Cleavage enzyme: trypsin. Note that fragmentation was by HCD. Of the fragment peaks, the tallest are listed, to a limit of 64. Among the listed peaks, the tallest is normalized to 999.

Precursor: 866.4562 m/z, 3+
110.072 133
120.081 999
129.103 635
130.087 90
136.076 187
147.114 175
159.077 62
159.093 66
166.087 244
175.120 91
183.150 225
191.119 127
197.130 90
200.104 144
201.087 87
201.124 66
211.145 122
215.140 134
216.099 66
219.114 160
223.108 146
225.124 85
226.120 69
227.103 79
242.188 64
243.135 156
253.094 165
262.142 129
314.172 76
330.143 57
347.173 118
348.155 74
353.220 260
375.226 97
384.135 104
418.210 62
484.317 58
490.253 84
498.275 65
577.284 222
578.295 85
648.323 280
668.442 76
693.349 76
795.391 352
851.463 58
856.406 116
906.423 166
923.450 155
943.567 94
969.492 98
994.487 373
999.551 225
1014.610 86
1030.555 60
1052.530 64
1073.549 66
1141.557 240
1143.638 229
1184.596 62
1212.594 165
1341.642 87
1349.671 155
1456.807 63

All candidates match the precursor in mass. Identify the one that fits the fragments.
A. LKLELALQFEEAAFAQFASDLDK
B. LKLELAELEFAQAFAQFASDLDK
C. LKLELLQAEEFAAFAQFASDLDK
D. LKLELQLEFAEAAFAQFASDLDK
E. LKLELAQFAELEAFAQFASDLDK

LKLELAQFAELEAFAQFASDLDK, candidate E. Matched b and y ions by option: 15 for A, 15 for B, 14 for C, 14 for D and 19 for E.

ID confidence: 99%
Fragment ions:
mz,ion
120.081,F immonium
129.103,y1-H2O
130.087,y1-NH3
147.114,y1
159.077,int. AS
191.119,int. FA-CO
200.104,int. AQ
201.087,int. AE
215.140,int. LE-CO
219.114,int. FA
225.124,int. LE-H2O
242.188,b2
243.135,int. LE
262.142,y2
314.172,int. ELA
347.173,int. AQF
348.155,int. FAE
375.226,y3
418.210,int. AQFA
484.317,b4
490.253,y4
577.284,y5
648.323,y6
668.442,b6
795.391,y7
906.423,y8-NH3
923.450,y8
943.567,b8
994.487,y9
1014.610,b9
1141.557,y10
1143.638,b10
1212.594,y11
1341.642,y12
1456.807,b13